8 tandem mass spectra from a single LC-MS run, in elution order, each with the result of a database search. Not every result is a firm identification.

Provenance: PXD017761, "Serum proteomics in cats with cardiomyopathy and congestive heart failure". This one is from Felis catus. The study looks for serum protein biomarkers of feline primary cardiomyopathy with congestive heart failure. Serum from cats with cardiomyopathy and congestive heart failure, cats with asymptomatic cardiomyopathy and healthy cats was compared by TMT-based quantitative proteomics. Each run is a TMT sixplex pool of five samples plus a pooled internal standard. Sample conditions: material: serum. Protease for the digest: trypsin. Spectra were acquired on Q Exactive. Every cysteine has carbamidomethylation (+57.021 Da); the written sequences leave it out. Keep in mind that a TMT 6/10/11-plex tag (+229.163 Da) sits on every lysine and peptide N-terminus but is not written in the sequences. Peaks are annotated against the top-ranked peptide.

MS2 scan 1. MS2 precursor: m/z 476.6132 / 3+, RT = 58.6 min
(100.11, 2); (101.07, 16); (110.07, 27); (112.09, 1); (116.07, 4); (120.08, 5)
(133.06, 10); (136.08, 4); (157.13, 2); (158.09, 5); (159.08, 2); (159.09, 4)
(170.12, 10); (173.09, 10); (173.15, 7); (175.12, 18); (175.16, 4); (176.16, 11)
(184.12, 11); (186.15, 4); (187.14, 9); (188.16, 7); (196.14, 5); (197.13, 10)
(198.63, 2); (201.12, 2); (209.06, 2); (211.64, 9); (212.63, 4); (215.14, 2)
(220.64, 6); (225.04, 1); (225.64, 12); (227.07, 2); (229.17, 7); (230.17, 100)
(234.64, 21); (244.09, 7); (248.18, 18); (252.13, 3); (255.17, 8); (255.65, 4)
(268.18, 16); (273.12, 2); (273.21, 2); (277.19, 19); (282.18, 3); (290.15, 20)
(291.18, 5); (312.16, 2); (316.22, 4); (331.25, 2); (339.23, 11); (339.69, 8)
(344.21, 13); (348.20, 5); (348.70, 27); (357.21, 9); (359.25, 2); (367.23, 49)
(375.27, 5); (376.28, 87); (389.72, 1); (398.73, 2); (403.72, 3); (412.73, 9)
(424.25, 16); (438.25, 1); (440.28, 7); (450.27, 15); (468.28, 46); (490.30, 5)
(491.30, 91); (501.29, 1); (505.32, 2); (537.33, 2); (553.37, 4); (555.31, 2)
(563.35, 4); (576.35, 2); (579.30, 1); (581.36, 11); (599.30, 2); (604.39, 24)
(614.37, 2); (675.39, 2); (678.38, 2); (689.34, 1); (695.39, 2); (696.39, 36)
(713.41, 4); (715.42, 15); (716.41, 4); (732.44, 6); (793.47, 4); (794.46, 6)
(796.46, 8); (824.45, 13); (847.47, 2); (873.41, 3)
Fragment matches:
y1 +K: 376.28
y2 +D: 491.30
y3 +I: 604.39
y4 +Q: 732.44
y5 +N(deam): 847.47
b1 +H: 367.23
b1^2: 184.12
b2 +T: 468.28
b2^2: 234.64
b3 +L: 581.36
b3^2: 291.18
b4 +N(deam): 696.39
b4^2: 348.70
b5 +Q: 824.45
b5^2: 412.73
y1-NH3: 359.25
y4-NH3: 715.42
b2-H2O: 450.27
b2-H2O^2: 225.64
b3-H2O: 563.35
b3-H2O^2: 282.18
b4-H2O: 678.38
b4-H2O^2: 339.69
b5-H2O^2: 403.72
a1: 339.23
a2: 440.28
a3: 553.37
int. TL-CO: 187.14
int. TL-H2O: 197.13
int. TL: 215.14
int. N(deam)Q: 244.09
immonium Q: 101.07
immonium H: 110.07
whole tag: 230.17
Candidate: HTLN(deam)QIDK 99%
Monoisotopic mass: 1426.8186 Da
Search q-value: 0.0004

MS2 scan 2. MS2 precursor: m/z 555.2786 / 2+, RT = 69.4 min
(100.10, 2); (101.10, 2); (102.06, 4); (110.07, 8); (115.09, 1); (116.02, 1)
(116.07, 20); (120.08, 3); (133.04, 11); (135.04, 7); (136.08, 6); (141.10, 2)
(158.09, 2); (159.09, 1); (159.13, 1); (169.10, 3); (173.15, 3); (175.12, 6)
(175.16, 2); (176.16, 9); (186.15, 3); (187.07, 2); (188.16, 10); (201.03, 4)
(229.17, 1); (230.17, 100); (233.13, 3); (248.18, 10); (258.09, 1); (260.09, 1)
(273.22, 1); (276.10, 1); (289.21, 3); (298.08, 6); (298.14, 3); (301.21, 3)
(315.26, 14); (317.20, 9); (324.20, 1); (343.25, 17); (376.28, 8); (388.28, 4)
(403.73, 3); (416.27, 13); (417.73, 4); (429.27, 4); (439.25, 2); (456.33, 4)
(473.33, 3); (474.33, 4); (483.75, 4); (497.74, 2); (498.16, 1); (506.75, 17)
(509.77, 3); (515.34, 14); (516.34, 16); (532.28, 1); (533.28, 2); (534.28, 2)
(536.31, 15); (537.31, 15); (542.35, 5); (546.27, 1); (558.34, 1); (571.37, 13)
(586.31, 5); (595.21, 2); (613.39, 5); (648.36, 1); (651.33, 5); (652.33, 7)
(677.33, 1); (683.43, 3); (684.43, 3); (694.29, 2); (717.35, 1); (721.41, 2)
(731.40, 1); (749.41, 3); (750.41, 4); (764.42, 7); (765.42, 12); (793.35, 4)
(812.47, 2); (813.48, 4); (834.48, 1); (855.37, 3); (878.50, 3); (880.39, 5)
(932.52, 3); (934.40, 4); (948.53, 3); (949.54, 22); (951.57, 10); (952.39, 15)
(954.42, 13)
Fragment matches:
y1 +P: 116.07
y2 +C: 276.10
y4 +AE(na): 498.16
y5 +P: 595.21
y6 +V: 694.29
y7 +V: 793.35
b1 +S: 317.20
b2 +V: 416.27
b3 +V: 515.34
b5 +PA: 683.43
y2-H2O: 258.09
a1: 289.21
a2: 388.28
prec-H2O^2: 546.27
immonium C(cam): 133.04
whole tag: 230.17
Candidate: SVVPAECP, carrying a sodium ion in place of a proton (+21.982 Da) at an undetermined site 40%; or something unlisted 60%

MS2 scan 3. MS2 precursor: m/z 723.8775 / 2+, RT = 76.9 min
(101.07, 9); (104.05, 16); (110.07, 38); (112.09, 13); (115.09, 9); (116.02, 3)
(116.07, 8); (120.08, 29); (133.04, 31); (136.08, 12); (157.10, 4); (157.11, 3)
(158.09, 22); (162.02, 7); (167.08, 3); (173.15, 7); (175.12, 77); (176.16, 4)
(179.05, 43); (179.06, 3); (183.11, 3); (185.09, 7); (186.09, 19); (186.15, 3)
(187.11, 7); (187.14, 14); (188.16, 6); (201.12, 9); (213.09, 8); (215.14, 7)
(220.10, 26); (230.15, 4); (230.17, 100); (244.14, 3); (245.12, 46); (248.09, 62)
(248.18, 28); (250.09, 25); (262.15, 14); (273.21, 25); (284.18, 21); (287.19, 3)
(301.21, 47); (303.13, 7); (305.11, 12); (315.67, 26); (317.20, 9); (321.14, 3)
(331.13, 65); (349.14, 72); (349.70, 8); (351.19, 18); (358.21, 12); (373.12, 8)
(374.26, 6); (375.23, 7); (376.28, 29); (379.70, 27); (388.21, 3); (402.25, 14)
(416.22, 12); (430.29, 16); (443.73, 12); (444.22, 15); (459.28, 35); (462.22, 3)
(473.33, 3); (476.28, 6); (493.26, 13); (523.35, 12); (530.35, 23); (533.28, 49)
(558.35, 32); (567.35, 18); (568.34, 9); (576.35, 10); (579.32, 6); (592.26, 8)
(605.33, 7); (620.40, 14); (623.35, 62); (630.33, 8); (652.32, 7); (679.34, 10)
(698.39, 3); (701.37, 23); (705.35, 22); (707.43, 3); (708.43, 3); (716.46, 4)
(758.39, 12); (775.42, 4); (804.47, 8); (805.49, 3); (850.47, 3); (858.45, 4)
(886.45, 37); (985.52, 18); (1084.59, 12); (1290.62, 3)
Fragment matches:
y1 +C: 179.05
y2 +A: 250.09
b3 +TSD: 533.28
b4 +P: 630.33
b5 +A: 701.37
b6 +G: 758.39
b7 +Q: 886.45
b8 +V: 985.52
b9 +V: 1084.59
a7: 858.45
immonium Q: 101.07
immonium C(cam): 133.04
whole tag: 230.17
Candidate: TSDPAGQVVIAC 90%
Monoisotopic mass: 1445.7387 Da
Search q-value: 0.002

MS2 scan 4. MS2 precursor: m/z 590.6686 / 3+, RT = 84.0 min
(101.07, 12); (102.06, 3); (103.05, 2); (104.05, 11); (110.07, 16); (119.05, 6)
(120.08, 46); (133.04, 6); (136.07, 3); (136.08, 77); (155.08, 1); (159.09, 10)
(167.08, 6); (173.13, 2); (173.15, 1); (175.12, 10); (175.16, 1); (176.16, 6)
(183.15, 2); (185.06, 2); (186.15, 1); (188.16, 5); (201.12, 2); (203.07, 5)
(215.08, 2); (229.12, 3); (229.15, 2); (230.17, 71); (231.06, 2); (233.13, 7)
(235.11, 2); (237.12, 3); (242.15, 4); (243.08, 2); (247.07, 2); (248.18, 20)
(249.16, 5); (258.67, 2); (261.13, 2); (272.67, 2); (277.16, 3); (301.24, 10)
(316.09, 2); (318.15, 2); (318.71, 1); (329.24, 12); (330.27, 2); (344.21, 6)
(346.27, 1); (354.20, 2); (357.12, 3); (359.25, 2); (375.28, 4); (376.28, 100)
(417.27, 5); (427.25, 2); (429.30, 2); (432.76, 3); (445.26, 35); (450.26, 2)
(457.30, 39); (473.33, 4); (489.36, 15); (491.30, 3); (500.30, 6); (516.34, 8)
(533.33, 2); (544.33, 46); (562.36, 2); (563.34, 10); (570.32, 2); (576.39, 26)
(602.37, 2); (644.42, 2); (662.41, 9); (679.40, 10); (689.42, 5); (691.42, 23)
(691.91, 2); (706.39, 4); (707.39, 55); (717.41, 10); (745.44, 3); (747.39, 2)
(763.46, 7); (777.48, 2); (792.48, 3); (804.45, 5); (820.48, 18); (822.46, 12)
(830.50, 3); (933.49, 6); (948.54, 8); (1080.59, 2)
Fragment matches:
y1 +K: 376.28
y2 +L: 489.36
y3 +S: 576.39
y4 +D: 691.42
y5 +M: 822.46
b1 +N: 344.21
b2 +T: 445.26
b3 +V: 544.33
b4 +Y: 707.39
b5 +L: 820.48
b6 +Q: 948.54
y1-NH3: 359.25
y5-H2O: 804.45
y6-NH3: 933.49
b2-H2O: 427.25
a2: 417.27
a3: 516.34
a4: 679.40
a5: 792.48
int. TV-CO: 173.13
int. DS-H2O: 185.06
int. TV: 201.12
int. DS: 203.07
int. LQ: 242.15
int. MD: 247.07
int. YL-CO: 249.16
int. YL: 277.16
immonium Q: 101.07
immonium M: 104.05
immonium Y: 136.08
whole tag: 230.17
Candidate: NTVYLQMDSLK 75%; or something unlisted 25%

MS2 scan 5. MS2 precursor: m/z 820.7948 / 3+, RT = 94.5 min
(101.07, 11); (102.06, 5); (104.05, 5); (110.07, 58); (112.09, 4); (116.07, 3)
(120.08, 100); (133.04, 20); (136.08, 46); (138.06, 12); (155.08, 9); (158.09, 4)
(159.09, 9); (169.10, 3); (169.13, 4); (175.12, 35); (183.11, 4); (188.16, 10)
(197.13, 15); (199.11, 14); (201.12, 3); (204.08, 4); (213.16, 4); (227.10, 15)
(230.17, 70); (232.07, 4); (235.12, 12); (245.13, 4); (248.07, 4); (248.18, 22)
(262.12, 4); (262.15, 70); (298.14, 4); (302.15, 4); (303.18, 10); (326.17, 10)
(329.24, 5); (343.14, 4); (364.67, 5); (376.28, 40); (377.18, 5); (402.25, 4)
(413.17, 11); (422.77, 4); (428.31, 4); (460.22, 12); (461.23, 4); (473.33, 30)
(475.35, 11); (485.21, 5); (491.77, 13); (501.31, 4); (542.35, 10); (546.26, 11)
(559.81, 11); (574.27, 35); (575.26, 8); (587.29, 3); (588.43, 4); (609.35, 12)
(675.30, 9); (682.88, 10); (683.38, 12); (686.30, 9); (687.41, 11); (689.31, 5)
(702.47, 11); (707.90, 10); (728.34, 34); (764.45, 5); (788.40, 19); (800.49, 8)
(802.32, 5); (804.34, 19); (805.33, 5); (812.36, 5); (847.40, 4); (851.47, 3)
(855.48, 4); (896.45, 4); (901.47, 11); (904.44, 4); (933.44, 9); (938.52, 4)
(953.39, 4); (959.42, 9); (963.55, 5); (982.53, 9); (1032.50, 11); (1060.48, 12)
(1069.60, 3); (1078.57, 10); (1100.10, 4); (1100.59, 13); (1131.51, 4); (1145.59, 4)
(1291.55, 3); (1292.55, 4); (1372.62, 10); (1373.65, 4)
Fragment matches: no assignments
Candidate: unassigned

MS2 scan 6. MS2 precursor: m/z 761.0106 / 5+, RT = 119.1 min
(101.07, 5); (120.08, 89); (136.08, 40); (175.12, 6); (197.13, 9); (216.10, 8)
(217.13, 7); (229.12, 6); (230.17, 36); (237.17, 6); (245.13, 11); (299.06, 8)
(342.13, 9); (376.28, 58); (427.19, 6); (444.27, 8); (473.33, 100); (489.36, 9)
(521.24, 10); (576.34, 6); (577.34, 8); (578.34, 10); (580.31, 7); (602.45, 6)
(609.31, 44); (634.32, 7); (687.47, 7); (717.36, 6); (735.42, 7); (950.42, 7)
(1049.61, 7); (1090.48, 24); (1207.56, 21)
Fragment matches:
y1 +K: 376.28
y2 +P: 473.33
y2^2: 237.17
y4 +TL: 687.47
y7 +SQF: 1049.61
b3 +YSE: 609.31
b6 +PED: 950.42
b9 +ASV: 1207.56
b8-H2O: 1090.48
int. VP: 197.13
int. SQ: 216.10
int. PF-CO: 217.13
int. PF: 245.13
int. PED: 342.13
int. PFFEI: 634.32
immonium Q: 101.07
immonium F: 120.08
immonium Y: 136.08
whole tag: 230.17
Candidate: YSEPEDASVPFFEITIPASQLTVSQFTLPK as its M+1 isotope 60%; or something unlisted 40%

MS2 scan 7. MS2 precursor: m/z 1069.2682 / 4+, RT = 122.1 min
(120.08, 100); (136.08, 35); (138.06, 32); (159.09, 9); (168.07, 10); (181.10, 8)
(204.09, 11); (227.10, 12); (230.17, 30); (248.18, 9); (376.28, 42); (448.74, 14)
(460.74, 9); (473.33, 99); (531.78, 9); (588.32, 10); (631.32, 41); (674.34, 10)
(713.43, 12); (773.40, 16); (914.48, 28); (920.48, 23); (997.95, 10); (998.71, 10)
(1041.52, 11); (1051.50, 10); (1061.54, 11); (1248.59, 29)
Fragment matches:
y1 +K: 376.28
b4: 674.34
b5 +V: 773.40
b6 +F: 920.48
immonium F: 120.08
immonium Y: 136.08
whole tag: 230.17
Candidate: TPMDVFMCAYFMPAAPTPELPAVELPTGQ(deam)DLCDK as its M+2 isotope 30%; or TPMDVFMCAYFMPAAPTPELPAVELPTGQDLCDK as its M+3 isotope 30%; or something unlisted 40%

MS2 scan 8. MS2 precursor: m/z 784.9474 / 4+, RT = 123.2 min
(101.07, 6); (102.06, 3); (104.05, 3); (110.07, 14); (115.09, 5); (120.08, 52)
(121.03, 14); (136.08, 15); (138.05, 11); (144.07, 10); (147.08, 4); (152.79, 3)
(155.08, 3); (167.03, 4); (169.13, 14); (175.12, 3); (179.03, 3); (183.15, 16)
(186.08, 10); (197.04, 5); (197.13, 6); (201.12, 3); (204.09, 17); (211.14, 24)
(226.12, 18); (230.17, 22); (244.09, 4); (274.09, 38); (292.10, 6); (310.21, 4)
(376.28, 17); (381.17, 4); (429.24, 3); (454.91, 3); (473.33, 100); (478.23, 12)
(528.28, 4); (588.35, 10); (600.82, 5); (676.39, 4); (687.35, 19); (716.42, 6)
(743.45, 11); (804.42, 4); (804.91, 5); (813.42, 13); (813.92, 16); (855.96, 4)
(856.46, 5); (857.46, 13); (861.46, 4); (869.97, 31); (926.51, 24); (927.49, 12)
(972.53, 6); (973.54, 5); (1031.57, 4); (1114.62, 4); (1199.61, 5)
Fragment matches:
y1 +K: 376.28
y2 +P: 473.33
y3 +D: 588.35
y4 +Q: 716.42
b5: 743.45
b9: 1199.61
b13^2: 813.42
b14^2 +L: 869.97
b15^2 +I: 926.51
b17^2 +PL: 1031.57
b13-H2O^2: 804.42
b13-NH3^2: 804.91
b14-NH3^2: 861.46
int. PL-CO: 183.15
int. SL: 201.12
int. PL: 211.14
int. QD: 244.09
int. PLV: 310.21
immonium Q: 101.07
immonium E: 102.06
immonium H: 110.07
immonium F: 120.08
whole tag: 230.17
b13^2 13C: 813.92
Candidate: VVSLDGN(deam)FHPLSELIPLVFIQDPK 85%; or something unlisted 15%
Monoisotopic mass: 3135.7626 Da
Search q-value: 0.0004